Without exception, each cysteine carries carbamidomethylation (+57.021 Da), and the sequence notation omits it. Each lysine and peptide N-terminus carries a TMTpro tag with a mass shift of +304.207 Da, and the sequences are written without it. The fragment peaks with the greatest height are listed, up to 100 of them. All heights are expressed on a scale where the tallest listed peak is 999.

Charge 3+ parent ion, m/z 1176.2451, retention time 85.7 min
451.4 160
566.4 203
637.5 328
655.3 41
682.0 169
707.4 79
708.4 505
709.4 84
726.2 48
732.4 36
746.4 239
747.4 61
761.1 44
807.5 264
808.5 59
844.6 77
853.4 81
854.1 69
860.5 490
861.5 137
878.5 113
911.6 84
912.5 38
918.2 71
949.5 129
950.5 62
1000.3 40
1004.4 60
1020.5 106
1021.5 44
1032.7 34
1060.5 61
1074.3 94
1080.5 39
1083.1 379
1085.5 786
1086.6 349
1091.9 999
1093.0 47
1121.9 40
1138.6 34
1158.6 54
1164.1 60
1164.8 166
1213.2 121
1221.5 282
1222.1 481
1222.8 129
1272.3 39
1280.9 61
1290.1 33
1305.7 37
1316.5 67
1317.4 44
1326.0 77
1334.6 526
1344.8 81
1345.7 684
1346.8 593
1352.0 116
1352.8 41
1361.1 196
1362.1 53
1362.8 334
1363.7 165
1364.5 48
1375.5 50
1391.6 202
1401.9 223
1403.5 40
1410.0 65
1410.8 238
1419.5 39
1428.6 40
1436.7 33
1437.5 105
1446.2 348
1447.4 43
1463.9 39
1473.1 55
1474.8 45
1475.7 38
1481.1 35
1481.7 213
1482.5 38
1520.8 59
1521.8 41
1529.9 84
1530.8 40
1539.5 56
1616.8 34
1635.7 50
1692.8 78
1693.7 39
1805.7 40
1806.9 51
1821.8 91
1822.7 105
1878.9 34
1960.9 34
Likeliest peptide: DYYNPQPYPSYEGGAGTPSGTAAAVAADK
Assignment confidence: 0.99
Other possibilities: none in contention
Modified residues: only the fixed ones
Elemental formula: C145[13C]14H234N34[15N]4O52
Calculated monoisotopic mass: 3525.7185 Da
Organism: Homo sapiens
Observed mass: 3525.713 Da
Order not fixed by the main ion series: D1-Y3, P5-Q6, P7-Y8, P9-Y11, G14-A15, P18-T21
Peak labels: 451.4 = y1, 566.4 = y2, 637.5 = y3, 682.0 = y12²⁺, 708.4 = y4, 709.4 = y4 isotope, 732.4 = y13²⁺, 746.4 = b3, 747.4 = b3 isotope, 761.1 = y14²⁺, 807.5 = y5, 808.5 = y5 isotope, 853.4 = y17²⁺, 860.5 = b4, 878.5 = y6, 911.6 = b12²⁺, 918.2 = y18²⁺, 949.5 = y7, 950.5 = y7 isotope, 1020.5 = y8, 1021.5 = y8 isotope, 1074.3 = b17-H2O²⁺, 1083.1 = b17²⁺, 1085.5 = b6, 1086.6 = b6 isotope, 1091.9 = y21²⁺, 1221.5 = y23²⁺, 1334.6 = y25²⁺, 1344.8 = y12-H2O, 1345.7 = b8, 1346.8 = b8 isotope, 1362.8 = y12, 1363.7 = y12 isotope, 1391.6 = y26²⁺, 1436.7 = b26-H2O²⁺, 1463.9 = y13, 1520.8 = y14, 1521.8 = y14 isotope, 1529.9 = b28-H2O²⁺ or b10, 1692.8 = b11, 1693.7 = b11 isotope, 1821.8 = b12, 1822.7 = b12 isotope, 1878.9 = b13

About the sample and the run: The sample material stems from Homo sapiens. Proteins were digested with trypsin. Mass spectrometer Orbitrap Fusion Lumos, fragmentation CID. Fragment m/z values are accurate only to about 0.5.